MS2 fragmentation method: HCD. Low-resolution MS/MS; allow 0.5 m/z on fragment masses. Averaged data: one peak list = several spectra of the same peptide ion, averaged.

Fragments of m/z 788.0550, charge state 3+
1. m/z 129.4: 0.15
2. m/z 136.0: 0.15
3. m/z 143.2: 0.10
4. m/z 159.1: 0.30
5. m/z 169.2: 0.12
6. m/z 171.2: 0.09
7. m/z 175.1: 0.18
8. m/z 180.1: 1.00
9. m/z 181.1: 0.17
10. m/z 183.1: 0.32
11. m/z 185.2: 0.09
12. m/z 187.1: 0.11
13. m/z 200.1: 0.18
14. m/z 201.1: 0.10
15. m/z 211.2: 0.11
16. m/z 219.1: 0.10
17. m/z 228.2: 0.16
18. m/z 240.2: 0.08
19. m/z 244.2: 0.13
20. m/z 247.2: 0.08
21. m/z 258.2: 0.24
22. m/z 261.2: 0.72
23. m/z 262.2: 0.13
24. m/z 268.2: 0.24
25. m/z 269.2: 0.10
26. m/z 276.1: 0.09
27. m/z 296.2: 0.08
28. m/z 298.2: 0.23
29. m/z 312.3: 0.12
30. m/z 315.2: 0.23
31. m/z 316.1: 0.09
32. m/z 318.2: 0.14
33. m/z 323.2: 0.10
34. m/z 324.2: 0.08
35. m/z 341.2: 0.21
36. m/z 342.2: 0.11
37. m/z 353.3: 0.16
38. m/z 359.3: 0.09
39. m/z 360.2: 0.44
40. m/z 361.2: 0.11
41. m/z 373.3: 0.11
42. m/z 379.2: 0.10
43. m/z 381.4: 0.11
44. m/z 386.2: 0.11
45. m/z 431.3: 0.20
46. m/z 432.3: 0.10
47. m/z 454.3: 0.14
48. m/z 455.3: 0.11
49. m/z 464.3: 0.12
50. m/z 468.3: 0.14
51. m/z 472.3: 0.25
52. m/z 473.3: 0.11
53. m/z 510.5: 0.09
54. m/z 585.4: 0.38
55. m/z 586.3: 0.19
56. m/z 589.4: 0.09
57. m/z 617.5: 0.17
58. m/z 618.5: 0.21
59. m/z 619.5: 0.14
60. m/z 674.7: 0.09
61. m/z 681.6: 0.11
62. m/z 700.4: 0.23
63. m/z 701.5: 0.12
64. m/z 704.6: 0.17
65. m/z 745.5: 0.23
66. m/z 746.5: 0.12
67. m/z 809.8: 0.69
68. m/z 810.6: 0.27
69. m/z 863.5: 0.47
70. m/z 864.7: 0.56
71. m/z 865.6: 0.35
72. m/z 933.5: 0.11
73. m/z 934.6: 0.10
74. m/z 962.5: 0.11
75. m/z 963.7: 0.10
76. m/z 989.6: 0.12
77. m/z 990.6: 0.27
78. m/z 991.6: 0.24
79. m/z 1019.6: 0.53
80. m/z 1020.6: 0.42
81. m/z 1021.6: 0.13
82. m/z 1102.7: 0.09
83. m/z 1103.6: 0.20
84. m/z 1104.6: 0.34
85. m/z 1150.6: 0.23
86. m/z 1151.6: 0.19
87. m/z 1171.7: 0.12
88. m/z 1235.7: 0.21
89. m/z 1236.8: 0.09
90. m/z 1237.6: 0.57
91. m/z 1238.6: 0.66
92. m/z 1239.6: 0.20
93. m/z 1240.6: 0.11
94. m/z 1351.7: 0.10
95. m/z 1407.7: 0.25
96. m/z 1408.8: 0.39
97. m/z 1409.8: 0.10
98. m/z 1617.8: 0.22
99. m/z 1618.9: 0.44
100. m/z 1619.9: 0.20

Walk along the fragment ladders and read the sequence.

The 3+ precursor at m/z 788.0550 corresponds to a neutral mass of 2361.143 Da.

y fragments, read from the C-terminus, starting with one water and one proton (19.018):
y1 175.1: +156.1 = R
y2 312.3: +137.2 = H
y? 472.3: +160.0 = possibly C + G (order not shown)
y? 585.4: +113.1 = L/I
y? 700.4: +115.0 = D
y? 863.5: +163.1 = Y
y? 962.5: +99.0 = V
y? 1019.6: +57.1 = G
y? 1150.6: +131.0 = M
y? 1237.6: +87.0 = S
y? 1407.7: +170.1 = possibly A + V, or G + L/I (order not shown)
y? 1617.8: +210.1 = possibly L/I + P (order not shown)
Step from the final y ion to the whole peptide (MH+): 744.4 = a gap, left open

b ions, from the N-terminus, starting at a proton (1.007):
b2 261.2: +260.2 = possibly E + M, or F + L/I, or L/I + M(+15.99), or P + Y (order not shown)
b3 360.2: +99.0 = V
b4 431.3: +71.1 = A
b5 617.5: +186.2 = W
b6 745.5: +128.0 = K/Q

These singly charged ions give only part of the sequence: {260.2}VAW(K/Q){210.1}{170.1}SMGVYDL{160.0}HR. Mass does not tell L from I, so L stands for either.

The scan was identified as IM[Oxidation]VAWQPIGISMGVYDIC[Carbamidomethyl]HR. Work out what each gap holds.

260.2 Da is IM[Oxidation], whose residues add up to 260.119.
210.1 Da is PI, whose residues add up to 210.137.
170.1 Da is GI, whose residues add up to 170.106.
160.0 Da is C[Carbamidomethyl], whose residues add up to 160.031.
The whole peptide comes to 2361.143 Da, against 2361.143 measured.

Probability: 99%
Interpreted peaks:
mz,ion
175.1,y1
312.3,y2
472.3,y3
585.4,y4
700.4,y5
863.5,y6
962.5,y7
1019.6,y8
510.5,y8^2+
1150.6,y9
1237.6,y10
1407.7,y12
704.6,y12^2+
1617.8,y14
809.8,y14^2+
261.2,b2
360.2,b3
431.3,b4
617.5,b5
745.5,b6
454.3,y3-18
864.7,y15-18^2+
589.4,a5
136.0,immonium Y
159.1,immonium W
361.2,b3 13C
586.3,y4 13C
701.5,y5 13C
746.5,b6 13C
1020.6,y8 13C
1151.6,y9 13C